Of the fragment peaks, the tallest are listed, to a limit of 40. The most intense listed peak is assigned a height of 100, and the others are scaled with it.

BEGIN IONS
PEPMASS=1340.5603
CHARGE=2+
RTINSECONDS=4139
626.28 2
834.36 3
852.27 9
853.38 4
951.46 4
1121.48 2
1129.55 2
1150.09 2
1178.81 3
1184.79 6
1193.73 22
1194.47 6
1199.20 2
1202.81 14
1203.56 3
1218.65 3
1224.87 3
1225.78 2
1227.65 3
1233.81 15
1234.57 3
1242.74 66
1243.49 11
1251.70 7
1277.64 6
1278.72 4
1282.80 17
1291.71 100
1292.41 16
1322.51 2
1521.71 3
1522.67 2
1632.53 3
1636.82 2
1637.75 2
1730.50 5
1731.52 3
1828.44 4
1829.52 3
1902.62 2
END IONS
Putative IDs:
* KGS[Phospho]S[Phospho]EES[Phospho]VDEDRGLVPEPLPTAK 90%
Chemical formula: C103H173N28O49P3
Backbone bonds with an ion: 8 of 22
From protein: Ankyrin-2 (Ank2, Q8C8R3)
Neutral mass: 2679.106 Da
Residues whose order the peaks leave open: K1-E6, S7-V8, E10-D11, G13-L14, P16-E17, P18-K23
Ion assignments:
| m/z | ion |
|---|---|
| 626.28 | y6 |
| 834.36 | y8-H2O |
| 852.27 | y8 |
| 853.38 | y8 isotope |
| 951.46 | y9 |
| 1121.48 | y11 |
| 1199.20 | y21-H3PO4++ |
| 1218.65 | b22-H3PO4++ |
| 1227.65 | y22-H3PO4++ |
| 1277.64 | y12 |
| 1278.72 | y12 isotope |
| 1291.71 | parent-H3PO4++ |
| 1521.71 | y14 |
| 1522.67 | y14 isotope |
| 1636.82 | y15 |
| 1637.75 | y15 isotope |
| 1730.50 | b15-H3PO4 |
| 1731.52 | b15-H3PO4 isotope |
| 1828.44 | b15 |
| 1829.52 | b15 isotope |
| 1902.62 | y17 |

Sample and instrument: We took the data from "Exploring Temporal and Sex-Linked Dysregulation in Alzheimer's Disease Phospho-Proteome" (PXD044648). The origin of the sample is Mus musculus. Conditions of this sample: material: hippocampus; time: 9 months of age; extract: TiO2-enriched phosphopeptides. Proteolysis was carried out with trypsin. Mass spectrometer LTQ Orbitrap Elite, fragmentation CID. Fragment m/z values are accurate only to about 0.5.